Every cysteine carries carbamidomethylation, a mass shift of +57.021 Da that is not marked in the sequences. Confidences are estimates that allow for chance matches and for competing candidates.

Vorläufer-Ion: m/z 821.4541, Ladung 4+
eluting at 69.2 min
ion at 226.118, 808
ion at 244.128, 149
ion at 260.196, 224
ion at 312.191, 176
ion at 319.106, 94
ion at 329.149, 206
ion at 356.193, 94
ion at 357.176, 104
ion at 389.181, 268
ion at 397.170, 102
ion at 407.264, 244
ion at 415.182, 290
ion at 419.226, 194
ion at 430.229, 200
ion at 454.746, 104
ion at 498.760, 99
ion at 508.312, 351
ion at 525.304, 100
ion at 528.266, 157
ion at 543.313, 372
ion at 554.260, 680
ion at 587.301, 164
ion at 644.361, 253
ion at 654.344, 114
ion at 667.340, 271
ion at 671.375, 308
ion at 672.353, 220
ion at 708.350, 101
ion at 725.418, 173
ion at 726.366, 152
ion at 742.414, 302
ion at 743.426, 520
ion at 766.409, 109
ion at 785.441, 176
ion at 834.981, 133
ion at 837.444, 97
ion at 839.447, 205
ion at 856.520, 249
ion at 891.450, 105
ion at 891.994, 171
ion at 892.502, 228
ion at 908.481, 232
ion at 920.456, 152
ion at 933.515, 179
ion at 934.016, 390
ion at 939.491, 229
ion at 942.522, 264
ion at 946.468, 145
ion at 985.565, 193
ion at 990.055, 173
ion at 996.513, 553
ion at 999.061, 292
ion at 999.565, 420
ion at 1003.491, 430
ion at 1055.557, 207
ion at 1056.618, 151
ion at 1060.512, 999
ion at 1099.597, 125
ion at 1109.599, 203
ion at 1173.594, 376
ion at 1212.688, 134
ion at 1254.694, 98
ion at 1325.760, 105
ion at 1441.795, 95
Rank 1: VSDKITVIENLLDKVDTLIIGGGM[+15.9949]AYTFLK
ID confidence: very strong, 99%
Modified residues: oxidation on M24 | Chemical formula: C149H248N34O46S | Explained intensity: 61% | Backbone bonds with an ion: 20 of 29 | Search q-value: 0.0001 | Species: Thermoclostridium stercorarium
Marked peaks:
244.128  int DK
260.196  y2
319.106  int GGGM[+15.9949]
357.176  int IEN
407.264  y3
430.229  b4
508.312  y4
525.304  b5-H2O
543.313  b5
587.301  y11^2+
644.361  b6
654.344  y5-NH3
671.375  y5
725.418  b7-H2O
742.414  y6
743.426  b7
856.520  b8
891.994  b16^2+
892.502  b16^2+ 13C
933.515  b17-H2O^2+
934.016  b17-H2O^2+ 13C
939.491  y9-CH4SO
942.522  b17^2+
946.468  y8
990.055  b18-H2O^2+
996.513  y10-CH4SO
999.061  b18^2+
999.565  b18^2+ 13C
1003.491  y9
1060.512  y10
1099.597  b10
1109.599  y11-CH4SO
1173.594  y11
1212.688  b11
1325.760  b12

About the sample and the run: The protease here was trypsin. MS instrument: Q Exactive | fragmentation: HCD.